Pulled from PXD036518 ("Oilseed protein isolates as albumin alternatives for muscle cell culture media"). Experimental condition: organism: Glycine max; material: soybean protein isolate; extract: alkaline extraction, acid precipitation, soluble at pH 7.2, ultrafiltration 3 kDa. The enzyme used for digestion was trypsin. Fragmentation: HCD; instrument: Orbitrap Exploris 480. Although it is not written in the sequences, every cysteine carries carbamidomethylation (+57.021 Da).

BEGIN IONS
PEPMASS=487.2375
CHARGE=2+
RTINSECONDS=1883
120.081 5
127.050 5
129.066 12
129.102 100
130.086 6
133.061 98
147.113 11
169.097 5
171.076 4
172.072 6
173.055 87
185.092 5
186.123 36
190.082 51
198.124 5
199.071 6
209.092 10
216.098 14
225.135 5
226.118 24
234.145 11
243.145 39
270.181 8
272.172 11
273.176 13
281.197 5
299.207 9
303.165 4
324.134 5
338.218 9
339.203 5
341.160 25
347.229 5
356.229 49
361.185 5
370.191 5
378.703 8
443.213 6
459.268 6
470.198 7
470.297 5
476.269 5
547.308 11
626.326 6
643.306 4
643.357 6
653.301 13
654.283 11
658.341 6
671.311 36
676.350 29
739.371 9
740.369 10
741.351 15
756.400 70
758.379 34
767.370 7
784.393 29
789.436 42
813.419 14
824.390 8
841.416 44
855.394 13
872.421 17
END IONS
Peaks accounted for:
* 133.061 = y1+ +N
* 190.082 = y2+ +G
* 303.165 = y3+ +I
* 643.357 = y6+ +RPS
* 758.379 = y7+ +D
* 872.421 = y8+ +N
* 216.098 = b2+ +TN
* 671.311 = b6+
* 784.393 = b7+ +I
* 841.416 = b8+ +G
* 172.072 = y2-H2O+
* 173.055 = y2-NH3+
* 626.326 = y6-NH3+
* 740.369 = y7-H2O+
* 741.351 = y7-NH3+
* 855.394 = y8-NH3+
* 199.071 = b2-NH3+
* 470.198 = b4-NH3+
* 653.301 = b6-H2O+
* 654.283 = b6-NH3+
* 767.370 = b7-NH3+
* 824.390 = b8-NH3+
* 756.400 = a7+
* 813.419 = a8+
* 185.092 = internal PS
Best hit: TNDRPSIGN
Certainty: 0.99
Error: -2.1 ppm
Bonds covered: 6 of 8
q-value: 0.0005
Precursor neutral mass: 972.460 Da